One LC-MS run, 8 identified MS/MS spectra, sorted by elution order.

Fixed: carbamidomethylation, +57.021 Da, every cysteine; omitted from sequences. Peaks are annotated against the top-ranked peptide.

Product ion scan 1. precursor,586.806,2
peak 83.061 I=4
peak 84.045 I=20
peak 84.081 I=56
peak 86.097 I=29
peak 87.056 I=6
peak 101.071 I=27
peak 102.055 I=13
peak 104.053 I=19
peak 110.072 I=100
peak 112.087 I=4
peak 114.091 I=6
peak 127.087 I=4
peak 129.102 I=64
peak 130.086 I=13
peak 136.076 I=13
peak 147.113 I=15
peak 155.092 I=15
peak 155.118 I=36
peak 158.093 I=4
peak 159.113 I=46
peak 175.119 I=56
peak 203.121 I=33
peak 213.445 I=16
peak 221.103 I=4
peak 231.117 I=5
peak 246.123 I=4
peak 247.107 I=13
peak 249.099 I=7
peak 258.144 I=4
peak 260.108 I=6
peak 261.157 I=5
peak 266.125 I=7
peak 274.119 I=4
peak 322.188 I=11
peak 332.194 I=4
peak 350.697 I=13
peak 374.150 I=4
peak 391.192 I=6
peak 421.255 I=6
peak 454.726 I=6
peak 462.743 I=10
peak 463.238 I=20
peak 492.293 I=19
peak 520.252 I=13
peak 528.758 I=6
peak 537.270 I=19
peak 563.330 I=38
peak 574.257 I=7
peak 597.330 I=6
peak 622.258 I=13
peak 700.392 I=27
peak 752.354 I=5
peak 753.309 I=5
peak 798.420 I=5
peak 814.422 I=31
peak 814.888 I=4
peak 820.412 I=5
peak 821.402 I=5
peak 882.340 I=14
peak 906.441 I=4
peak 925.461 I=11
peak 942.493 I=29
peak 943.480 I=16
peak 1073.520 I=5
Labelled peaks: [(175.119, "y1"), (322.188, "y2"), (421.255, "y3"), (492.293, "y4"), (563.330, "y5"), (700.392, "y6"), (350.697, "y6++"), (814.422, "y7"), (942.493, "y8"), (1073.520, "y9"), (537.270, "y9++"), (231.117, "b2"), (752.354, "b7"), (158.093, "y1-NH3"), (925.461, "y8-NH3"), (463.238, "y8-NH3++"), (528.758, "y9-NH3++"), (203.121, "a2"), (260.108, "int(MQ)"), (374.150, "int(MQN)"), (84.045, "immonium Q-NH3"), (87.056, "immonium N"), (101.071, "immonium Q"), (104.053, "immonium M"), (110.072, "immonium H"), (112.087, "immonium R-NH3")]
Proposed sequence: VMQNHAAVFR
Match confidence: firm, 99%
Protein's organism: Dreissena polymorpha

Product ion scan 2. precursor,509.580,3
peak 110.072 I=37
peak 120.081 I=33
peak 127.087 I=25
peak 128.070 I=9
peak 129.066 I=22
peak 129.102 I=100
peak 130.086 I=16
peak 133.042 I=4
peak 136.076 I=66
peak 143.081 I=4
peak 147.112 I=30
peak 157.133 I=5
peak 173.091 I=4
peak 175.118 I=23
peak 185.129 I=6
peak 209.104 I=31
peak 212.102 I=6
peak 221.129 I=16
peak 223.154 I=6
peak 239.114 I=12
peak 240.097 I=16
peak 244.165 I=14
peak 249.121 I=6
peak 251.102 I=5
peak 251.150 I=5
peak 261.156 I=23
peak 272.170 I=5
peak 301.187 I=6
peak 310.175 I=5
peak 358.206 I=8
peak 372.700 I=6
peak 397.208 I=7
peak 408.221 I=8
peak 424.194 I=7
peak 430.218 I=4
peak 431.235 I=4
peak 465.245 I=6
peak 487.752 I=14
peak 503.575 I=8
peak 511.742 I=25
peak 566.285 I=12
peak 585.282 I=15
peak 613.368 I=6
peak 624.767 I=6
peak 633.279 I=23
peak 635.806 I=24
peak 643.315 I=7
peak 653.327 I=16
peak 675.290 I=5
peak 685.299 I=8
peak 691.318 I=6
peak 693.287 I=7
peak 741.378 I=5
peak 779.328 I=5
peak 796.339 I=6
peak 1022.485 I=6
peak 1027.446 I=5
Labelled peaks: [(147.112, "y1"), (244.165, "y2"), (301.187, "y3"), (358.206, "y4"), (372.700, "y7++"), (430.218, "y8++"), (1022.485, "y9"), (511.742, "y9++"), (585.282, "y10++"), (635.806, "y11++"), (129.102, "y1-H2O"), (130.086, "y1-NH3"), (691.318, "y12-NH3++"), (239.114, "b2-H2O"), (240.097, "b2-NH3"), (633.279, "b11-H2O++"), (503.575, "precursor-H2O+++"), (212.102, "int(GGP)"), (120.081, "immonium F"), (136.076, "immonium Y")]
Proposed sequence: QQTFYDRTEGGPK
Match confidence: firm, 99%
Protein's organism: Dreissena polymorpha

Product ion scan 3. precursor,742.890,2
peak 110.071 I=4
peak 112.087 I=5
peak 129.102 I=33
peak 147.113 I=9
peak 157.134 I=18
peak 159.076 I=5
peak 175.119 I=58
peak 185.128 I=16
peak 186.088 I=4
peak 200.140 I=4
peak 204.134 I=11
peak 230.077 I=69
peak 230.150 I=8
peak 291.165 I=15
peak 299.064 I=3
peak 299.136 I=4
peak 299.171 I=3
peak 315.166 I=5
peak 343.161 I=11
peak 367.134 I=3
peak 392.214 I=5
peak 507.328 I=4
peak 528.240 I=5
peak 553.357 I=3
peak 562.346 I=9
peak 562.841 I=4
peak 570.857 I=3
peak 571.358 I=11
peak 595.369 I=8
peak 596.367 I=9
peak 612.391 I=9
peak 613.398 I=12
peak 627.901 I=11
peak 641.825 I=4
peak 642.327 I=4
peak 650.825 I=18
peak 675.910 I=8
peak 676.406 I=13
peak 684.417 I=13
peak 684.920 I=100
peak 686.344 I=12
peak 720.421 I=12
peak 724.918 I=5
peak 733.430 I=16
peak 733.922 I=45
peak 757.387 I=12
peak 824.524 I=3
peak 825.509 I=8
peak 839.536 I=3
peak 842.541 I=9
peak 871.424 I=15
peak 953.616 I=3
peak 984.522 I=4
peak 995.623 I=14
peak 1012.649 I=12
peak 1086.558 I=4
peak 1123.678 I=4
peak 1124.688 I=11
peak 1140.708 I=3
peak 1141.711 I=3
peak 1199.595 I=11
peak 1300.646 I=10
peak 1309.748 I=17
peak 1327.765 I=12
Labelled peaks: [(147.113, "y1"), (204.134, "y2"), (291.165, "y3"), (392.214, "y4"), (757.387, "y7"), (871.424, "y8"), (984.522, "y9"), (1199.595, "y12"), (1300.646, "y13"), (650.825, "y13++"), (686.344, "y14++"), (185.128, "b2"), (129.102, "y1-H2O"), (641.825, "y13-H2O++"), (157.134, "a2"), (367.134, "int(NHD)"), (110.071, "immonium H"), (642.327, "y13-H2O++ isotope")]
Proposed sequence: IATGGTINHDLTSGK
Match confidence: firm, 99%
Protein's organism: Dreissena polymorpha

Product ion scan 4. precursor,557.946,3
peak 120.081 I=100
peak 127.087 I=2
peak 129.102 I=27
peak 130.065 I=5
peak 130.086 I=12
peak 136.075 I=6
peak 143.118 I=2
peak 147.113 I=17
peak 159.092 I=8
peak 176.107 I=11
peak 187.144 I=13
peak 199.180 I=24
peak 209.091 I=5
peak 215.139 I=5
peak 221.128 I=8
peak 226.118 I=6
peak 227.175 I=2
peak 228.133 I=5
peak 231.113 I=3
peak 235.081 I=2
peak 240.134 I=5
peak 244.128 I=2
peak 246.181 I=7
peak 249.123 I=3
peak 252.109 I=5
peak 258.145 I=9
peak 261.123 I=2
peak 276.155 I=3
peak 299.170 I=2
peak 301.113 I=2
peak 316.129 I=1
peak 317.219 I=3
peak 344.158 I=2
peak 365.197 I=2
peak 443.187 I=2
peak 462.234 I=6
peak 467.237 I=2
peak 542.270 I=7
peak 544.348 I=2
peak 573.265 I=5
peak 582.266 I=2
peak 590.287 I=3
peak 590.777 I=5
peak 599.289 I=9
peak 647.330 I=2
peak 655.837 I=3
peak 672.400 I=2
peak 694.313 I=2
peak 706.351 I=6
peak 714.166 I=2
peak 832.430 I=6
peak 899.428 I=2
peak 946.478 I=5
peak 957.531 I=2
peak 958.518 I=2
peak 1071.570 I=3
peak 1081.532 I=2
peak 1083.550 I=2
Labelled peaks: [(147.113, "y1"), (276.155, "y2"), (462.234, "y3"), (590.287, "y4"), (832.430, "y6"), (946.478, "y7"), (1083.550, "y8"), (542.270, "y8++"), (599.289, "y9++"), (655.837, "y10++"), (706.351, "y11++"), (261.123, "b2"), (129.102, "y1-H2O"), (130.086, "y1-NH3"), (258.145, "y2-H2O"), (573.265, "y4-NH3"), (590.777, "y9-NH3++"), (647.330, "y10-NH3++"), (344.158, "b3-H2O"), (187.144, "int(TI-CO)"), (215.139, "int(TI)"), (221.128, "int(FT-CO)"), (228.133, "int(IN)"), (231.113, "int(FT-H2O)"), (249.123, "int(FT)"), (252.109, "int(NH)"), (316.129, "int(WE)"), (120.081, "immonium F"), (159.092, "immonium W")]
Proposed sequence: [+42.0106]-AFTINHNNKQWEK
Match confidence: firm, 99%
Protein's organism: Dreissena polymorpha

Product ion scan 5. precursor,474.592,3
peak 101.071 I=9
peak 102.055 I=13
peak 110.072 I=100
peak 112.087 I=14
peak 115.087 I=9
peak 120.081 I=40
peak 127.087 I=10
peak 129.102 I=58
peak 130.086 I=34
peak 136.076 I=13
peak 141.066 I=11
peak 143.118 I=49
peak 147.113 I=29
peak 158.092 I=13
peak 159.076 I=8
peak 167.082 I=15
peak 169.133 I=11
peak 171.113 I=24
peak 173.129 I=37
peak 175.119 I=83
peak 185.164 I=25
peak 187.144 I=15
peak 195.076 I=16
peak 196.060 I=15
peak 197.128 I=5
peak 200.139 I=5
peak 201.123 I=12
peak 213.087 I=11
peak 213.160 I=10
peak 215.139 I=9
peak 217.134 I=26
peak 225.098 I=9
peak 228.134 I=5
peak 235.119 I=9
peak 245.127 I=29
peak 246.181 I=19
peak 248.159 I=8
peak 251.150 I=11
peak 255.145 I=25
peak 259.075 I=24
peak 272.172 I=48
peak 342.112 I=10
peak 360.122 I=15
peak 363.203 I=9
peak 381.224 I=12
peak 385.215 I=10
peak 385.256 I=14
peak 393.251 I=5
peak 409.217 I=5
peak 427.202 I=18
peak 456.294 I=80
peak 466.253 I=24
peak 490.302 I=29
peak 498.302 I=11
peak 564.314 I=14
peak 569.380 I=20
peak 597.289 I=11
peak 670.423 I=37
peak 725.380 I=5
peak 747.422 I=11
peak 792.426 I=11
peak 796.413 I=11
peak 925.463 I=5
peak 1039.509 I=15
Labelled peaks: [(147.113, "y1"), (248.159, "y2"), (597.289, "y5"), (725.380, "y6"), (796.413, "y7"), (925.463, "y8"), (1039.509, "y9"), (171.113, "b2"), (129.102, "y1-H2O"), (130.086, "y1-NH3"), (143.118, "a2"), (102.055, "immonium E"), (120.081, "immonium F")]
Proposed sequence: VAVLNEAKDSFTK
Match confidence: firm, 99%
Probable second peptide in the scan: EM[+15.9949]TIAIPR, charge 2, m/z 473.76; its peaks: y1 175.119, y2 272.172, y3 385.256, y4 456.294, y5 569.380, y6 670.423

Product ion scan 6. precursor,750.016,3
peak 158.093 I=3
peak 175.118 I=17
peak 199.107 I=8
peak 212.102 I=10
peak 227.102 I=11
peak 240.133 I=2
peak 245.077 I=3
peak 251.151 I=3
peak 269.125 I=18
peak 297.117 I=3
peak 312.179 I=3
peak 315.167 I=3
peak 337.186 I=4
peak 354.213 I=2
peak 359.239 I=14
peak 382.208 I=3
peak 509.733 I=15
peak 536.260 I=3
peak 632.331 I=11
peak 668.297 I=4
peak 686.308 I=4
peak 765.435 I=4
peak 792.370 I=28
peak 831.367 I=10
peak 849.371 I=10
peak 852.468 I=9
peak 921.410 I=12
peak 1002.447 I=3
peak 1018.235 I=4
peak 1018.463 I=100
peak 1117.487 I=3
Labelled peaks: [(175.118, "y1"), (359.239, "y3"), (632.331, "y6"), (792.370, "y7"), (921.410, "y8"), (1018.463, "y9"), (509.733, "y9++"), (686.308, "b6"), (849.371, "b7"), (1117.487, "b10"), (158.093, "y1-NH3"), (297.117, "b3-H2O"), (668.297, "b6-H2O"), (831.367, "b7-H2O"), (199.107, "int(PE-CO)"), (212.102, "int(PN)"), (227.102, "int(PE)"), (269.125, "int(PNG)"), (382.208, "int(PNGI)")]
Proposed sequence: EGQKQDYPNGIPECGTDALR
Match confidence: good, 90%
Protein's organism: Dreissena polymorpha

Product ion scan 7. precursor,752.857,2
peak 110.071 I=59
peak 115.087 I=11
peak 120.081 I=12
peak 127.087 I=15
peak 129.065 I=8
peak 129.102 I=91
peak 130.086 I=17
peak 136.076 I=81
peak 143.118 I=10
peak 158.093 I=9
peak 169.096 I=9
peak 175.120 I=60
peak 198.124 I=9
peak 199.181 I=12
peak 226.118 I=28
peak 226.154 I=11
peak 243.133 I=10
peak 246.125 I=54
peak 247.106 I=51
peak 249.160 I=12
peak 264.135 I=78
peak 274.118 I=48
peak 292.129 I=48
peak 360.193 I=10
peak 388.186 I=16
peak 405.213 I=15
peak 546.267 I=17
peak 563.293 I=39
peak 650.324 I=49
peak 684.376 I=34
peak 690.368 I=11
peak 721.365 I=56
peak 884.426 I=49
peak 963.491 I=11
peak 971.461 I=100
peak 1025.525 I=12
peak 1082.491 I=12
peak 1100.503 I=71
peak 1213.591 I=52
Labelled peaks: [(175.120, "y1"), (563.293, "y4"), (650.324, "y5"), (721.365, "y6"), (884.426, "y7"), (971.461, "y8"), (1100.503, "y9"), (1213.591, "y10"), (292.129, "b2"), (405.213, "b3"), (158.093, "y1-NH3"), (546.267, "y4-NH3"), (1082.491, "y9-H2O"), (274.118, "b2-H2O"), (388.186, "b3-NH3"), (264.135, "a2"), (198.124, "int(PQ-CO)"), (226.118, "int(PQ)"), (243.133, "int(IE)"), (136.076, "immonium Y")]
Proposed sequence: QYIESYASPQYR
Match confidence: firm, 99%
Protein's organism: Dreissena polymorpha

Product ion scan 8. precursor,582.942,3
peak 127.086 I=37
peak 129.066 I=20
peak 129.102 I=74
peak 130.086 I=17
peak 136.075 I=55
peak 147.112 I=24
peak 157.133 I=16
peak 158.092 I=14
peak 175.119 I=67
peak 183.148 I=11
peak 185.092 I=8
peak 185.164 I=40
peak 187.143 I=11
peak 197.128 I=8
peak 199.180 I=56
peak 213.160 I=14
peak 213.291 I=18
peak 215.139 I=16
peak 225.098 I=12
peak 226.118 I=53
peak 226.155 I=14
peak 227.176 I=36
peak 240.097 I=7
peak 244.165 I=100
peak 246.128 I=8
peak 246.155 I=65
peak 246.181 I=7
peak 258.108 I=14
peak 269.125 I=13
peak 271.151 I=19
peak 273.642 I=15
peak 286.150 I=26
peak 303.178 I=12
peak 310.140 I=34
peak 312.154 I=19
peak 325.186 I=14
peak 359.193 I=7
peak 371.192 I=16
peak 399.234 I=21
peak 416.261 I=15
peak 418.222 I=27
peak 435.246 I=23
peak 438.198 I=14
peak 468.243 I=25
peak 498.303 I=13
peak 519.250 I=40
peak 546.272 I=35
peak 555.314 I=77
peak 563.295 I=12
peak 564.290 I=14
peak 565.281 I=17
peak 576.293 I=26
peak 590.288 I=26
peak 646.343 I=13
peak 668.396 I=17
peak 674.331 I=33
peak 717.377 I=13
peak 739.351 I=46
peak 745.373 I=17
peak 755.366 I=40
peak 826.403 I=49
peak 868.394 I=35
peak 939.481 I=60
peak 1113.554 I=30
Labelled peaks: [(175.119, "y1"), (303.178, "y2"), (416.261, "y3"), (576.293, "y4"), (739.351, "y5"), (868.394, "y6"), (258.108, "b2"), (371.192, "b3"), (468.243, "b4"), (158.092, "y1-NH3"), (286.150, "y2-NH3"), (399.234, "y3-NH3"), (240.097, "b2-H2O"), (310.140, "int(PPD)"), (438.198, "int(PPDQ)"), (136.075, "immonium Y")]
Proposed sequence: QELPPDQAEYCIQR
Match confidence: firm, 99%
Protein's organism: Dreissena polymorpha

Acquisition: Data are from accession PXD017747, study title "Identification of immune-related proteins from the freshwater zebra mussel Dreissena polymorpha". Derived from Dreissena polymorpha. Enzymatic digestion was performed using trypsin. The instrument used was Q Exactive HF.